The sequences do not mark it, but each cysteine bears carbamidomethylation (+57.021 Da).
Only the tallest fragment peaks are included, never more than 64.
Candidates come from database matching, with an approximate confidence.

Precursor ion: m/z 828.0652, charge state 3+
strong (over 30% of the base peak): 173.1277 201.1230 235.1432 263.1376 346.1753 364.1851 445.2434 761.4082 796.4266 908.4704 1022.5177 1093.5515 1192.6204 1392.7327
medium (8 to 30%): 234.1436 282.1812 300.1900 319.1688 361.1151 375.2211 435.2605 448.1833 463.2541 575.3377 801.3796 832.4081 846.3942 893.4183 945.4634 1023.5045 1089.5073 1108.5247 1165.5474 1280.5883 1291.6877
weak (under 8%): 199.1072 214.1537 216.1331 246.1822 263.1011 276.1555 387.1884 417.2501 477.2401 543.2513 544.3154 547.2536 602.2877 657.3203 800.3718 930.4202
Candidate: KIDNMMVQELDGSKTEWGWSK (high, 90%)
Mods: none; Molecular formula: C108H168N28O35S2; Theoretical neutral mass: 2481.1668 Da; Precursor mass error: +2.8 ppm; Backbone bonds with an ion: 9 of 20; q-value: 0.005; Organism: Plasmodium berghei
Peak labels: 234.1436 is y2, 477.2401 is y4, 893.4183 is y7, 1108.5247 is y9, 1165.5474 is y10, 1280.5883 is y11, 602.2877 is b5, 832.4081 is b7, 1089.5073 is b9, 216.1331 is y2-H2O

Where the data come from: Digested with trypsin. Run on Q Exactive Plus.